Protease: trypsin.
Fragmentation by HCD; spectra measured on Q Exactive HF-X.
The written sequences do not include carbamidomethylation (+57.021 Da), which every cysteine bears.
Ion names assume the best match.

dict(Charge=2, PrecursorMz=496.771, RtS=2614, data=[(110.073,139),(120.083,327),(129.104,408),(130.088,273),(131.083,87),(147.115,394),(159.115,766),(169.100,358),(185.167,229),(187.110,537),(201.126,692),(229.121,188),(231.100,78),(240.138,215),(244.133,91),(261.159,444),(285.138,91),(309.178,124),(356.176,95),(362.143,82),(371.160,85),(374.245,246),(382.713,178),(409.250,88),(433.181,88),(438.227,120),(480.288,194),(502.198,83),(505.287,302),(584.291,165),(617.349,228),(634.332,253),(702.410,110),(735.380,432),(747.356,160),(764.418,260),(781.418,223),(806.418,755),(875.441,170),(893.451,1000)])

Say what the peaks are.
147.115 y1
409.250 y3
480.288 y4
617.349 y5
309.178 y5²⁺
764.418 y6
382.713 y6²⁺
229.121 b2
584.291 b5
747.356 b6
129.104 y1-H2O
130.088 y1-NH3
201.126 a2
356.176 internal-FHA
110.073 H immonium
120.083 F immonium

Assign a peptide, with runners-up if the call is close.
- DLFHAYVK (prob. 0.99)

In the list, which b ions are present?
b2, b5 and b6.

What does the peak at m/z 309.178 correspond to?
For m/z 309.178, the assignment is y5²⁺: the last 5 residues (HAYVK), charge 2+.

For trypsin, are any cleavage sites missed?
Zero missed sites.

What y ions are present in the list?
y1, y3, y4, y5 and y6.